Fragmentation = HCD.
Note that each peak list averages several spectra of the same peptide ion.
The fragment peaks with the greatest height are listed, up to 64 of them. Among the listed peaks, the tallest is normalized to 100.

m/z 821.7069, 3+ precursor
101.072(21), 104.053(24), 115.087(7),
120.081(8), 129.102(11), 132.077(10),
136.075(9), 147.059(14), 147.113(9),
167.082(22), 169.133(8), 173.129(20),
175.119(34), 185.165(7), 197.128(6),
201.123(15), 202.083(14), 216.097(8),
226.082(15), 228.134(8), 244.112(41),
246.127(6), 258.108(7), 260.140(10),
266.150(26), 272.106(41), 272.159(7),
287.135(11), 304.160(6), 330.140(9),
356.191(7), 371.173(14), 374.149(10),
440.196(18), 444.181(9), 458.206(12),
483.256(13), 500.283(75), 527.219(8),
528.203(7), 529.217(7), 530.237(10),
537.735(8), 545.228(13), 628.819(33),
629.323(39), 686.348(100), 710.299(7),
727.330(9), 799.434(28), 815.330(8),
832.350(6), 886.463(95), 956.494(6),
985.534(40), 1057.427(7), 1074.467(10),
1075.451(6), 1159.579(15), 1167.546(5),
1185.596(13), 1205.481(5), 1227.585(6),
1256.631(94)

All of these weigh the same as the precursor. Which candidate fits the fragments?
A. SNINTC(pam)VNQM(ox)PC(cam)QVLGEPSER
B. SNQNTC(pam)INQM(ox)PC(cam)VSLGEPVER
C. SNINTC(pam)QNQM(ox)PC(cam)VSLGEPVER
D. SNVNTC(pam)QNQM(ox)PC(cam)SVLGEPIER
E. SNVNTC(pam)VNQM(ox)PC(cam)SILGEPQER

B
Ion matches (b and y): 5 for A, 14 for B, 12 for C, 7 for D and 3 for E.

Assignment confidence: high
Peak annotations: y1 at 175.119, y2 at 304.160, y4 at 500.283, y5 at 629.323, y6 at 686.348, y7 at 799.434, y8 at 886.463, y9 at 985.534, b2 at 202.083, b3 at 330.140, b4 at 444.181, b5 at 545.228, b7 at 832.350, b9 at 1074.467, y2-NH3 at 287.135, y4-NH3 at 483.256, b5-H2O at 527.219, b5-NH3 at 528.203, b7-NH3 at 815.330, b9-NH3 at 1057.427, internal-PV-CO at 169.133, internal-SL-CO at 173.129, internal-PV at 197.128, internal-SL at 201.123, internal-NT at 216.097, internal-IN at 228.134, internal-INQ at 356.191, internal-NQNT at 458.206, internal-C(pam)INQ at 530.237, Imm-Q at 101.072, Imm-M at 104.053